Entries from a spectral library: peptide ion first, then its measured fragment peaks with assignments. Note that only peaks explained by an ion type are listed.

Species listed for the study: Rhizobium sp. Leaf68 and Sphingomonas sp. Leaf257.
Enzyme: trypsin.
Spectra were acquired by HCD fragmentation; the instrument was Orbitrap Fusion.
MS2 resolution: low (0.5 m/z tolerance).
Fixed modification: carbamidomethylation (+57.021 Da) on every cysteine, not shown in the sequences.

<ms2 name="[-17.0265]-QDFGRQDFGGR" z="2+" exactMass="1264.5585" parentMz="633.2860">
<mz>120.12 158.05 175.14 215.09 232.27 272.09 289.13 374.12 436.25 437.23 446.83 489.26 520.34 551.36 587.22 624.41 662.26 679.38 830.33 831.32 875.45 977.44 1034.54 1091.51</mz>
<intensity>13 5 8 3 3 5 6 3 66 6 3 3 100 6 5 13 3 10 52 11 4 4 4 6</intensity>
<ion>"Imm-F" "y1-NH3" "y1" "y2-NH3" "y2" "y3-NH3" "y3" "b3" "y4" "y4 iso1" "y8++" "b8++" "y9++" "y5" "b5" "parent-H2O++" "y6-NH3" "y6" "b7" "b7 iso1" "y8-NH3" "b8" "b9" "b10"</ion>
</ms2>
Confidence: confident

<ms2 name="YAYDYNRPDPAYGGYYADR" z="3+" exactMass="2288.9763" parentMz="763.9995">
<mz>136.07 175.11 207.09 235.13 398.14 483.04 524.24 566.83 744.37 750.94 801.36 808.04 889.64 947.04 964.43 1028.68 1064.20 1132.47 1133.46</mz>
<intensity>100 14 63 36 5 10 11 8 14 7 26 17 34 39 11 67 22 15 8</intensity>
<ion>"Imm-Y" "y1" "a2" "b2" "b3" "y8++" "y4" "y10++" "y6" "y13++" "y7" "y14++" "y15++" "y16++" "y8" "y17++" "y18++" "y10" "y10 iso1"</ion>
</ms2>
Confidence: confident